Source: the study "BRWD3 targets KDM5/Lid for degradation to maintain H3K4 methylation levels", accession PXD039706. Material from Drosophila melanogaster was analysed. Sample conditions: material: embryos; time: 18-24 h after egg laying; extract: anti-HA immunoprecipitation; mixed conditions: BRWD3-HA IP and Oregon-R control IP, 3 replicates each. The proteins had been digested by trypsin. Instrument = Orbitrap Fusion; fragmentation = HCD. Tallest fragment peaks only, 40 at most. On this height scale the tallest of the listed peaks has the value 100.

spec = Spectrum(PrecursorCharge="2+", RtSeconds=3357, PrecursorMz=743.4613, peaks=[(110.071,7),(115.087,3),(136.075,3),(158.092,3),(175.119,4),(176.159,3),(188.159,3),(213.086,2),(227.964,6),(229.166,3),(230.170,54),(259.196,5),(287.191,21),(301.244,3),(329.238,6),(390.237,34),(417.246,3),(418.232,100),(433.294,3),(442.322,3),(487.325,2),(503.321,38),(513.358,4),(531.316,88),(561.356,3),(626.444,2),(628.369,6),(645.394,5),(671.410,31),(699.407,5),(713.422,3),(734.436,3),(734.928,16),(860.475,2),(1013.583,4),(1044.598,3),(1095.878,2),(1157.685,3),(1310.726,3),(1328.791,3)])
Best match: (+229.16)-VIALGNQQGK(+229.16) (90%)
Formula: C60[13C]8H118N16[15N]2O18; Calculated mass: 1484.9081 Da; Mass error: -0.0 ppm; Bonds covered: 6 of 9; Protein match: Polycomb protein esc (esc, Q24338); Protein positions: 356-365; Neutral mass: 1484.908 Da
What each peak is:
mz,ion
433.294,y2
561.356,y3
860.475,y6
1044.598,y8
1157.685,y9
329.238,b1
442.322,b2
513.358,b3
626.444,b4
301.244,a1
230.170,cleaved tag